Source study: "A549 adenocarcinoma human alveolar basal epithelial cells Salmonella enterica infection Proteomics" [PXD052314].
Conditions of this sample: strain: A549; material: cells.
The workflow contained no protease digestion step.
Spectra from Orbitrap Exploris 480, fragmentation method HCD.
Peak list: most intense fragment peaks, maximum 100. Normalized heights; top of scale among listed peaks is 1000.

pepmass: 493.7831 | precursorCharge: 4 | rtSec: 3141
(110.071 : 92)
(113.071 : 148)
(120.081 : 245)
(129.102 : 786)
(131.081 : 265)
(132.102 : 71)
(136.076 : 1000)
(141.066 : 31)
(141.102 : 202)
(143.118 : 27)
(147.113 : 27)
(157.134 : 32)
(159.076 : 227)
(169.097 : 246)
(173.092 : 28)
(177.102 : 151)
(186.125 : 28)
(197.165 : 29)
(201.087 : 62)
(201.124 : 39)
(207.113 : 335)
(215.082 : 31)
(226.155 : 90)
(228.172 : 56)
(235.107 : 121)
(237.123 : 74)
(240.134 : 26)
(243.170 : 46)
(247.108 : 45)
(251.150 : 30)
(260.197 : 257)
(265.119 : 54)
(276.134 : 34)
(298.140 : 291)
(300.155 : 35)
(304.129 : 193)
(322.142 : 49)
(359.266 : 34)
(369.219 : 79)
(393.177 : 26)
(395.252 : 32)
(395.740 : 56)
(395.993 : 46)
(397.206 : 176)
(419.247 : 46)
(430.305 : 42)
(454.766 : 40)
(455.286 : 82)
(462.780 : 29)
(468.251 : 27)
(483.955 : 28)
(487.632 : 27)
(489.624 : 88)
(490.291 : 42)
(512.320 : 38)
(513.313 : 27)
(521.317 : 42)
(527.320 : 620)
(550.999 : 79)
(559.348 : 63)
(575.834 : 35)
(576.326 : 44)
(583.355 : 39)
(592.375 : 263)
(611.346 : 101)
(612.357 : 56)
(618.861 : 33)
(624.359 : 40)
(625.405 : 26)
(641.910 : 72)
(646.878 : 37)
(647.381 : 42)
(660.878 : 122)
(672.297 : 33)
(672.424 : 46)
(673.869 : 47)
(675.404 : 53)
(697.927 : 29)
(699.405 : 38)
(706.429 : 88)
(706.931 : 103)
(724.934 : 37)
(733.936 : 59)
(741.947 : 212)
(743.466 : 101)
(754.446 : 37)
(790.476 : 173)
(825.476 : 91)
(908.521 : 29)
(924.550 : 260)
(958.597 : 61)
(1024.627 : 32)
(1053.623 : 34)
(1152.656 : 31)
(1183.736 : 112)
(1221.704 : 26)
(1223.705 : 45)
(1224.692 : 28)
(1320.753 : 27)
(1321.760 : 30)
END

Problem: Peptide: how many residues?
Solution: Number of residues: 19.

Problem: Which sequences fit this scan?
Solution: GTYAPAEVPKSKALEAVKL (very strong, 99%)

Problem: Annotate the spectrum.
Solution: 136.076 -> immonium Y, 527.320 -> y15+++, 207.113 -> int(YA-CO), 298.140 -> int(PAE), 131.081 -> a2, 592.375 -> y11++, 260.197 -> y2, 169.097 -> int(AP), 159.076 -> b2, 741.947 -> y14++, 141.102 -> int(AP-CO), 304.129 -> b3-H2O, 397.206 -> int(PAEV), 790.476 -> y15++, 235.107 -> int(YA), 1183.736 -> y11, 706.931 -> y13++ iso1, 743.466 -> y7, 226.155 -> int(PK), 706.429 -> y13++, 550.999 -> y16+++, 237.123 -> int(TY-CO), 641.910 -> y12++, 132.102 -> y1, 559.348 -> y5, 201.087 -> int(AE), 958.597 -> y9, 228.172 -> int(VK), 265.119 -> int(TY), 322.142 -> b3, 672.424 -> y6, 243.170 -> y2-NH3, 247.108 -> int(TY-H2O), 430.305 -> y4, 512.320 -> int(PKSKA), 300.155 -> int(AEV), 359.266 -> y3, 672.297 -> b7-H2O, 395.252 -> y11+++, 141.066 -> b2-H2O, 173.092 -> int(AE-CO), 625.405 -> int(PKSKAL), 240.134 -> int(APA), 393.177 -> b4

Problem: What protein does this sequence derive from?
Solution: Aldo-keto reductase family 1 member C2 (AKR1C2, P52895, Homo sapiens), residues 22 to 40.

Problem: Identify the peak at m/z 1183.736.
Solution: That peak, m/z 1183.736, is y11: the last 11 residues (PKSKALEAVKL), charge 1+.